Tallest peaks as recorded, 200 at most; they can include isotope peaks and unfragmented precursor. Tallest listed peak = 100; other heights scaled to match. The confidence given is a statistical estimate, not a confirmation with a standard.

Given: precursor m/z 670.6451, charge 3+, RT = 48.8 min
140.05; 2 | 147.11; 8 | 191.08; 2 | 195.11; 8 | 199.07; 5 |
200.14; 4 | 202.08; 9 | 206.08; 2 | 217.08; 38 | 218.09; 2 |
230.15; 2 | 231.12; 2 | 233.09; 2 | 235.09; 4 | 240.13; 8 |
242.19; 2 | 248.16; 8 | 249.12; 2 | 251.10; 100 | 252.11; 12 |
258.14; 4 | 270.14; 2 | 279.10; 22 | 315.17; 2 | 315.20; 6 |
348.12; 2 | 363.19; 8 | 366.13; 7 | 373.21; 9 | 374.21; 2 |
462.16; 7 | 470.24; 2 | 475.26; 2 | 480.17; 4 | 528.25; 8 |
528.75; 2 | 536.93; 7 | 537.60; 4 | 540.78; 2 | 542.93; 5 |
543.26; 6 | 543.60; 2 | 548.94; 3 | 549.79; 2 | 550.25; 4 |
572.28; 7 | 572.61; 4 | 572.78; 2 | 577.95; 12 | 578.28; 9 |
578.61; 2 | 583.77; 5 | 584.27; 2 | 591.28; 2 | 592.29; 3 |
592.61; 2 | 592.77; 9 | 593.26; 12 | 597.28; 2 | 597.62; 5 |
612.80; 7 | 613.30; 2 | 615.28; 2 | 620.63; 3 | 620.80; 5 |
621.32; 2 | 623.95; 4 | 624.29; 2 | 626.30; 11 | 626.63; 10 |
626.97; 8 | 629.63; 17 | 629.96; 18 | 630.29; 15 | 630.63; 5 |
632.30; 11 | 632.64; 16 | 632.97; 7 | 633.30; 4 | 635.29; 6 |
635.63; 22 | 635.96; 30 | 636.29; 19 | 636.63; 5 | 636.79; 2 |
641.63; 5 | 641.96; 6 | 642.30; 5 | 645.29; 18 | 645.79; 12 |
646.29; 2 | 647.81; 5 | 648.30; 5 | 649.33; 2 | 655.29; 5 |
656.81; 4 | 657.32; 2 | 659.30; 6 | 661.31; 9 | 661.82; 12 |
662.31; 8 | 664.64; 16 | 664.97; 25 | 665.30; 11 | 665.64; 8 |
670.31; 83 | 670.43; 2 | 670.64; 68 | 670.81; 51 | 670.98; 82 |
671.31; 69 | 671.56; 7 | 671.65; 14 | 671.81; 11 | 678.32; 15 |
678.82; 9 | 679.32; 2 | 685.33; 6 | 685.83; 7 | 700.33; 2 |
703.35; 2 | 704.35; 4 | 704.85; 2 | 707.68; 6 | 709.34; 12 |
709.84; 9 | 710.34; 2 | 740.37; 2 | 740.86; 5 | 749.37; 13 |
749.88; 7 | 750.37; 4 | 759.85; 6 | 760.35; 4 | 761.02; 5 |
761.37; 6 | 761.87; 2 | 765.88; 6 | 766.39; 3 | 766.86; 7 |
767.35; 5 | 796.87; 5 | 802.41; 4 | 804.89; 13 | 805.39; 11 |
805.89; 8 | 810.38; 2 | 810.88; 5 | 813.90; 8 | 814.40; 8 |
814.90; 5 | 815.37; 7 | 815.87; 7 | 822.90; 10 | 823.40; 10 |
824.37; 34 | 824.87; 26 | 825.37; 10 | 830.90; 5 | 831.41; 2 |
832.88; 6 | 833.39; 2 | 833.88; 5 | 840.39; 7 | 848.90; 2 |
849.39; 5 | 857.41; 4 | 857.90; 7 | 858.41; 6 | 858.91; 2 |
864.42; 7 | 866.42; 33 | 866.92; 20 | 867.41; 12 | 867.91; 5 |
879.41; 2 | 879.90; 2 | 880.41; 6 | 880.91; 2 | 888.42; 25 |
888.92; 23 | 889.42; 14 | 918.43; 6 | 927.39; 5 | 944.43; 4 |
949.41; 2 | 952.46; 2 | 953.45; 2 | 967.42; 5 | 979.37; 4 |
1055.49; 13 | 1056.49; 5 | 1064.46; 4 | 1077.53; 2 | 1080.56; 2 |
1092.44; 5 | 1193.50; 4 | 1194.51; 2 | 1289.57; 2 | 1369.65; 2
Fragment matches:
| m/z | ion |
|---|---|
| 235.09 | y2 +ES |
| 363.19 | y3 +K |
| 655.29 | y5 +YE |
| 1289.57 | y10 |
| 645.29 | y10(2+) |
| 709.34 | y11(2+) +K |
| 765.88 | y12(2+) +L |
| 822.90 | y13(2+) +N |
| 548.94 | y13(3+) |
| 866.42 | y14(2+) +S |
| 577.95 | y14(3+) |
| 632.30 | y15(3+) +Y |
| 279.10 | b2 +DY |
| 366.13 | b3 +S |
| 480.17 | b4 +N |
| 593.26 | b5 +L |
| 572.28 | b9(2+) |
| 620.80 | b10(2+) +P |
| 678.32 | b11(2+) +D |
| 759.85 | b12(2+) +Y |
| 824.37 | b13(2+) +E |
| 888.42 | b14(2+) +K |
| 217.08 | y2-18 |
| 636.79 | y10-17(2+) |
| 700.33 | y11-18(2+) |
| 813.90 | y13-18(2+) |
| 814.40 | y13-17(2+) |
| 857.41 | y14-18(2+) |
| 857.90 | y14-17(2+) |
| 348.12 | b3-18 |
| 462.16 | b4-18 |
| 703.35 | b6-18 |
| 840.39 | b7-18 |
| 815.37 | b13-18(2+) |
| 879.41 | b14-18(2+) |
| 944.43 | b15-17(2+) |
| 251.10 | a2 |
| 664.64 | parent-18(3+) |
| 664.97 | parent-17(3+) |
| 670.64 | parent(3+) |
| 202.08 | int. SN |
| 230.15 | int. EK-28 |
| 240.13 | int. EK-18 |
| 242.19 | int. LK |
| 258.14 | int. EK |
| 315.17 | int. SNL |
| 550.25 | int. YEKE |
| 218.09 | y2-18+i |
| 252.11 | a2+i |
| 572.78 | b9(2+)+i |
| 578.28 | y14(3+)+i |
| 578.61 | y14(3+)+2i |
| 632.64 | y15(3+)+i |
| 632.97 | y15(3+)+2i |
| 645.79 | y10(2+)+i |
| 646.29 | y10(2+)+2i |
| 665.30 | parent-17(3+)+i |
| 665.64 | parent-17(3+)+2i |
| 670.98 | parent(3+)+i |
| 671.31 | parent(3+)+2i |
| 678.82 | b11(2+)+i |
| 679.32 | b11(2+)+2i |
| 709.84 | y11(2+)+i |
| 710.34 | y11(2+)+2i |
| 760.35 | b12(2+)+i |
| 814.90 | y13-17(2+)+i |
| 815.87 | b13-18(2+)+i |
| 823.40 | y13(2+)+i |
| 824.87 | b13(2+)+i |
| 825.37 | b13(2+)+2i |
| 858.41 | y14-17(2+)+i |
| 858.91 | y14-17(2+)+2i |
| 866.92 | y14(2+)+i |
| 867.41 | y14(2+)+2i |
| 867.91 | y14(2+)+3i |
| 879.90 | b14-18(2+)+i |
| 888.92 | b14(2+)+i |
| 889.42 | b14(2+)+2i |
Top candidate: DYSNLKHERPDYEKES
Confidence: 99%
Calculated monoisotopic mass: 2008.9126 Da
Mass error: +0.4 ppm
Bonds covered: 12 of 15
Measured neutral mass: 2008.913 Da

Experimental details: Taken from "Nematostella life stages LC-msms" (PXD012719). The sample analysed here came from Nematostella vectensis. The proteins underwent trypsin digestion. Spectra were acquired by HCD fragmentation; the instrument was Q Exactive.